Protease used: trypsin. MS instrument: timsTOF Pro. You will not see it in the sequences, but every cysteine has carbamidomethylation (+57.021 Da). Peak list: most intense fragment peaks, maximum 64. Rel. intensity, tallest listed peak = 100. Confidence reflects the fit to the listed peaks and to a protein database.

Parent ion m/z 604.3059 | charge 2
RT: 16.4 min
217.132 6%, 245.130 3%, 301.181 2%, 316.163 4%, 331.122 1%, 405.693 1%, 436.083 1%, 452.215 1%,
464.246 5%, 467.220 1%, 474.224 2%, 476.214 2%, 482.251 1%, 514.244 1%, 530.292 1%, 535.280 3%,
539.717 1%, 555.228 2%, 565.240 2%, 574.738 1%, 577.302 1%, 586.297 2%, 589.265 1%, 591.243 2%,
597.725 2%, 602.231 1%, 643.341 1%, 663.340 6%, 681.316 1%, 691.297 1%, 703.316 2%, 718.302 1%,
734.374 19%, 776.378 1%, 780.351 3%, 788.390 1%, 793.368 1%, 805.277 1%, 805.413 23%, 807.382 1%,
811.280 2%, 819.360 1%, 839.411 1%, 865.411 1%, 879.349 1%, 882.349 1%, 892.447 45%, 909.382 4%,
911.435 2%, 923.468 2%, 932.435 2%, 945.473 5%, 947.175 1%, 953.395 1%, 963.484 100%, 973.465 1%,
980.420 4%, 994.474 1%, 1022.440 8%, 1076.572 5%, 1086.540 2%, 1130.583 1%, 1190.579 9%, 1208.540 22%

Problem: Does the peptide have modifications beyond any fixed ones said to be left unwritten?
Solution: No modifications to list.

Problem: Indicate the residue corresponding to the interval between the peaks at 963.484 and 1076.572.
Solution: The two peaks differ by 113.088; this matches leucine or isoleucine (L/I), residue mass 113.084.

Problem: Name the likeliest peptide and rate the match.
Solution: MIASAAQAYGPK
Match confidence: very strong, 99%

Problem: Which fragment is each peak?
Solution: {"a2": 217.132, "b2": 245.130, "y3": 301.181, "b3": 316.163, "y4": 464.246, "y10(2+)": 482.251, "y5": 535.280, "y6": 663.340, "y7": 734.374, "y8-NH3": 788.390, "y8": 805.413, "y9": 892.447, "y10-H2O": 945.473, "y10": 963.484, "y11": 1076.572}